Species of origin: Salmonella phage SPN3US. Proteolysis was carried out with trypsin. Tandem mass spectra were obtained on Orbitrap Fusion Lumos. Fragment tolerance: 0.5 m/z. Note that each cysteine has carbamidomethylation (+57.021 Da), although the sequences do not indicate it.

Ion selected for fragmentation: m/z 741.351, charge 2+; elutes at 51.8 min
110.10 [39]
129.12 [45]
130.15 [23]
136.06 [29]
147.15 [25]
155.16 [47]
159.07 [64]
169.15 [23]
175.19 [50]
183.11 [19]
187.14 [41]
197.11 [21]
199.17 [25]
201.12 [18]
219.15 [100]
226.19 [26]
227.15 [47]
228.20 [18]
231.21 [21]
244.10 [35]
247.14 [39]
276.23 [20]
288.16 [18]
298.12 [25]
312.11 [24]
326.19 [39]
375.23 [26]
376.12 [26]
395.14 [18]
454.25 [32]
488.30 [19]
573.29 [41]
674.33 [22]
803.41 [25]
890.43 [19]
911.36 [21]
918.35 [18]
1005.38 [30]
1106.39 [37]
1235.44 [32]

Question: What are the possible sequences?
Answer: {"M[+15.9949]VETSDEWIVTR": 0.99}

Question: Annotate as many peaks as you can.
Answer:
imm W	159.07
y1	175.19
a2	219.15
b2	247.14
y2	276.23
y3	375.23
y4	488.30
y5	674.33
y6	803.41
y7	918.35
y8	1005.38
y9	1106.39
y10	1235.44

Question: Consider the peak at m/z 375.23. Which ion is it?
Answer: Ion y3 is the peak at m/z 375.23: the last 3 residues (VTR), charge 1+.

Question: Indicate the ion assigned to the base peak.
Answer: m/z: 219.15 | Ion: a2 | Description: the first 2 residues (MV), charge 1+, minus CO

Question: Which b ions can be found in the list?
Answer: b2.

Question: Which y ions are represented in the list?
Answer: y1, y2, y3, y4, y5, y6, y7, y8, y9 and y10.